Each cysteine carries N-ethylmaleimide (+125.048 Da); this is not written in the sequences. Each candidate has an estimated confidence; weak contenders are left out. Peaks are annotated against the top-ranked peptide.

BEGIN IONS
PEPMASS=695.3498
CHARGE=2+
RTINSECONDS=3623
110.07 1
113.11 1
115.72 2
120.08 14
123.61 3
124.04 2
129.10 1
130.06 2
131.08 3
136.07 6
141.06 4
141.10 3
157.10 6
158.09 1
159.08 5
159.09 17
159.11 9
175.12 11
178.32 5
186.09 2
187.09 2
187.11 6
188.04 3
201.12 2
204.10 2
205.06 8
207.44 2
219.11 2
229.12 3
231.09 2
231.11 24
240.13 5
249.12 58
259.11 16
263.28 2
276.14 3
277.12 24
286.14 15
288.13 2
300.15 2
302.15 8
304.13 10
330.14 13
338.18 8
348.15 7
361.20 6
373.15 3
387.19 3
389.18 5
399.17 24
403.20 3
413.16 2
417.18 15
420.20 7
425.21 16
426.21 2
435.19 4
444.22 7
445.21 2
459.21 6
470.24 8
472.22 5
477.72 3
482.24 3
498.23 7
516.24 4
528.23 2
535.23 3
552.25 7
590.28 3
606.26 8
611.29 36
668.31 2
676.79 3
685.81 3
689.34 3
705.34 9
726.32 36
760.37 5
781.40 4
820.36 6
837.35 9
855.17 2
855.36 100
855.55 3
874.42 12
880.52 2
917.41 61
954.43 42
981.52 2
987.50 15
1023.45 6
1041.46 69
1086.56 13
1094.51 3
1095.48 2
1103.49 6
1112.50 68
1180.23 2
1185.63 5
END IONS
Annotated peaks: 141.06 [b2-CH4SO+] | 158.09 [y1-NH3+] | 159.09 [Imm-W] | 175.12 [y1+] | 205.06 [b2+] | 240.13 [b3-CH4SO+] | 276.14 [a3+] | 304.13 [b3+] | 361.20 [y2+] | 403.20 [b4+] | 590.28 [y4+] | 689.34 [y5+] | 760.37 [y6+] | 874.42 [y7+] | 987.50 [y8+] | 1086.56 [y9+] | 1185.63 [y10+]
ID: GM[Oxidation]VVLNAVNDWR
P(correct): 90%
Elemental formula: C60H96N18O18S
Monoisotopic mass: 1388.6871 Da
Explained intensity: 12%
Backbone bonds with an ion: 9 of 11
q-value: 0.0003
Source protein: GAF domain-containing protein (FGENESH: predicted gene_2.570, A0A0K3CAH2)
Organism: Rhodotorula toruloides
Neutral mass: 1388.685 Da
Residues the ladder does not order: G1-M2, N9-D10
Likely interfering peptide: EFASVEDWSYR [z=2] - 277.12 [b2+] | 338.18 [y2+] | 348.15 [b3+] | 425.21 [y3+] | 435.19 [b4+] | 611.29 [y4+] | 726.32 [y5+] | 855.36 [y6+] | 954.43 [y7+] | 1041.46 [y8+] | 1112.50 [y9+]

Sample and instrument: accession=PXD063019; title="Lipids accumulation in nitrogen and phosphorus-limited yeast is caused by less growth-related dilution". Organisms in this study: Yarrowia lipolytica and Rhodotorula toruloides. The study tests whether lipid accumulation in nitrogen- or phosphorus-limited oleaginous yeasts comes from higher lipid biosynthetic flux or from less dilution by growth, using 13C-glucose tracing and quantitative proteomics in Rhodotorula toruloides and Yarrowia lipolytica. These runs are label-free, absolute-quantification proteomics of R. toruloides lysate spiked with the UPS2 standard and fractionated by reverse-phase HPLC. Recorded for this sample: strain: IFO0880; material: cells; method: label-free data-dependent acquisition, Orbitrap Fusion Lumos. The protein sample was treated with trypsin for digestion. For these spectra the fragmentation method was HCD.